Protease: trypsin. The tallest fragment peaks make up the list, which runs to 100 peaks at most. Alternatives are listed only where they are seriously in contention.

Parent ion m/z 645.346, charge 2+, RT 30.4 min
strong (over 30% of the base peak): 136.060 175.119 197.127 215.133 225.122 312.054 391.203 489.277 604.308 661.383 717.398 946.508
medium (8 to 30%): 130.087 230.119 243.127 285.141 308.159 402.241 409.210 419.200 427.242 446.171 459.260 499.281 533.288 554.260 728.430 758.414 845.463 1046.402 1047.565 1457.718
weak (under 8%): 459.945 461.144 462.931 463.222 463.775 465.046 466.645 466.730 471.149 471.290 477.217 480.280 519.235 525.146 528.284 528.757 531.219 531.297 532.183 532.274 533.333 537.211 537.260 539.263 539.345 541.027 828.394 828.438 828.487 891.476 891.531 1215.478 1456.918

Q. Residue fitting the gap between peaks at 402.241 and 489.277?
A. Delta = 87.036; match: serine (S) (residue mass 87.032).

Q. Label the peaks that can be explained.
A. {"175.119": "y1+", "402.241": "y3+", "489.277": "y4+", "604.308": "y5+", "717.398": "y6+", "845.463": "y7+", "946.508": "y8+", "1047.565": "y9+", "243.127": "b2+", "828.438": "y7-NH3+", "225.122": "b2-H2O+", "215.133": "a2+"}

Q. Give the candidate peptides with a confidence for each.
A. ELTTQIDSQVR
Assignment confidence: 0.99
Other possibilities: none found

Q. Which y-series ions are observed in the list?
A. y1, y3, y4, y5, y6, y7, y8 and y9.

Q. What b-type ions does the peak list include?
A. b2.

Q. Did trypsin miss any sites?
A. Missed cleavages: none.